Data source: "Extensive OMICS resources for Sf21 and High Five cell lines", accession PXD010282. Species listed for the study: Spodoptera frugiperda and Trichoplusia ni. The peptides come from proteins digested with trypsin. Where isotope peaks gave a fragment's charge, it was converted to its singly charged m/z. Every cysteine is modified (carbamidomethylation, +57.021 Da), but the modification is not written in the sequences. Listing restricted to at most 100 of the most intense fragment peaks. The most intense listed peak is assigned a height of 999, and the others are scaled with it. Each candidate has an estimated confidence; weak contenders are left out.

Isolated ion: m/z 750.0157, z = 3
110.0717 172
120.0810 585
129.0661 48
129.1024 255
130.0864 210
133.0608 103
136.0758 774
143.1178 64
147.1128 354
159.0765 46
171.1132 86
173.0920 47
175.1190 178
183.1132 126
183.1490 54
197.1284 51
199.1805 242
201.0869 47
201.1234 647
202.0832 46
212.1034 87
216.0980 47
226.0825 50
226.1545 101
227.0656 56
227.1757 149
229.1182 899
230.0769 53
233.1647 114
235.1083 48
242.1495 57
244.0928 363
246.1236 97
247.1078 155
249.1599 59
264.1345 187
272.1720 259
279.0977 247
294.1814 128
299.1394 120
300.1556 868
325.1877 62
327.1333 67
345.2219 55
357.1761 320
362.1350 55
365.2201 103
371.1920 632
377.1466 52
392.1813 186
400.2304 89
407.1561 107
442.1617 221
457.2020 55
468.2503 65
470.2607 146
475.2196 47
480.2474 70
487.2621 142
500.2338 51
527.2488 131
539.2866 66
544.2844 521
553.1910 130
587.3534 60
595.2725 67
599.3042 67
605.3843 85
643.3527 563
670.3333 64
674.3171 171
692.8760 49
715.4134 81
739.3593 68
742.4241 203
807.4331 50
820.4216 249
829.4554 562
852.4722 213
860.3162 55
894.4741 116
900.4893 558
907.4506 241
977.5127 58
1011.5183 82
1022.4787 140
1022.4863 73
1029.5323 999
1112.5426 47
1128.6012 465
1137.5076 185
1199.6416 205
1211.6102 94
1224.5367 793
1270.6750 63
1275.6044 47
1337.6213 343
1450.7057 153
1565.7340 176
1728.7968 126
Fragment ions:
147.1128	y(1)
294.1814	y(2)
365.2201	y(3)
183.1132	y(3)^2+
480.2474	y(4)
595.2725	y(5)
820.4216	y(7)
907.4506	y(8)
1022.4787	y(9)
1137.5076	y(10)
1224.5367	y(11)
1337.6213	y(12)
1450.7057	y(13)
1565.7340	y(14)
1728.7968	y(15)
229.1182	b(2)
357.1761	b(3)
129.1024	y(1)-H2O
130.0864	y(1)-NH3
201.1234	a(2)
392.1813	internal YDL
407.1561	internal DQY
442.1617	internal YYD
527.2488	internal PKDDA
674.3171	internal PKDDAF
120.0810	immonium F
136.0758	immonium Y
Ranked matches:
* IDQYYDLLSDDSPKDDAFK (0.99)
Theoretical neutral mass: 2247.0219 Da | Error: +1.5 ppm | Bonds covered: 16 of 18 | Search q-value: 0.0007 | Precursor neutral mass: 2247.025 Da | Stretches of unproven order: I1-D2, P13-K14